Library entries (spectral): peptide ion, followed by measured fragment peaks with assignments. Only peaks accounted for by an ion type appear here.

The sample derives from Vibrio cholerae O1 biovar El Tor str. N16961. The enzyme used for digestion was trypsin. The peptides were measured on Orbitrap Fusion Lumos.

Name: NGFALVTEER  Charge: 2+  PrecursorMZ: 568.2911
120.081,"100" = imm F
172.072,"9" = b2
175.119,"11" = y1
302.116,"5" = b3-NH3
304.162,"8" = y2
319.141,"19" = b3
373.151,"4" = b4-NH3
390.179,"4" = b4
534.253,"16" = y4
633.321,"25" = y5
746.408,"25" = y6
817.442,"41" = y7
964.511,"5" = y8
Conf.: 0.99

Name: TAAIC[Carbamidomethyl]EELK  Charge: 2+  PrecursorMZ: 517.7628
102.055,"5" = imm E
129.103,"24" = y1-H2O
130.087,"10" = y1-NH3
133.044,"4" = imm C(cam)
145.097,"99" = a2
147.113,"17" = y1
155.082,"4" = b2-H2O
157.134,"17" = internal AI-CO
173.092,"69" = b2
185.129,"7" = internal AI
226.119,"8" = b3-H2O
244.129,"31" = b3
260.197,"14" = y2
274.123,"4" = internal IC[Carbamidomethyl]
290.080,"8" = internal C[Carbamidomethyl]E
345.161,"4" = internal AIC[Carbamidomethyl]
371.229,"4" = y3-H2O
389.241,"7" = y3
396.206,"5" = y6^2
419.123,"18" = internal C[Carbamidomethyl]EE
532.204,"9" = internal IC[Carbamidomethyl]EE
678.314,"66" = y5
791.397,"46" = y6
862.434,"100" = y7
933.467,"12" = y8
Conf.: 0.99

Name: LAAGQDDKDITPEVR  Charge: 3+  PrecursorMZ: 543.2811
157.134,"52" = a2
158.093,"8" = y1-NH3
175.119,"44" = y1
185.128,"49" = b2
250.645,"11" = y4^2
274.187,"22" = y2
500.284,"52" = y4
601.330,"32" = y5
686.840,"19" = y12^2
722.358,"100" = y13^2
757.878,"60" = y14^2
829.444,"29" = y7
Conf.: 0.99

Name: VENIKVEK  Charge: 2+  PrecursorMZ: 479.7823
102.055,"19" = imm E
129.102,"75" = y1-H2O
147.113,"52" = y1
201.123,"87" = a2
229.118,"66" = b2
252.167,"37" = y4^2
503.314,"47" = y4
730.446,"100" = y6
859.482,"76" = y7
Conf.: 0.98

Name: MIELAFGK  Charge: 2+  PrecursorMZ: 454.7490
102.055,"11" = imm E
104.053,"23" = imm M
120.081,"55" = imm F
129.103,"33" = y1-H2O
130.087,"14" = y1-NH3
147.113,"22" = y1
157.134,"12" = internal LA-CO
185.128,"7" = internal LA
187.108,"100" = y2-NH3
204.135,"24" = y2
215.139,"15" = internal IE-CO
217.137,"98" = a2
225.124,"7" = internal IE-H2O
243.133,"16" = internal IE
245.132,"16" = b2
314.172,"14" = internal ELA
351.204,"34" = y3
422.242,"19" = y4
535.327,"13" = y5
646.358,"10" = y6-H2O
664.368,"46" = y6
777.454,"18" = y7
Conf.: 0.99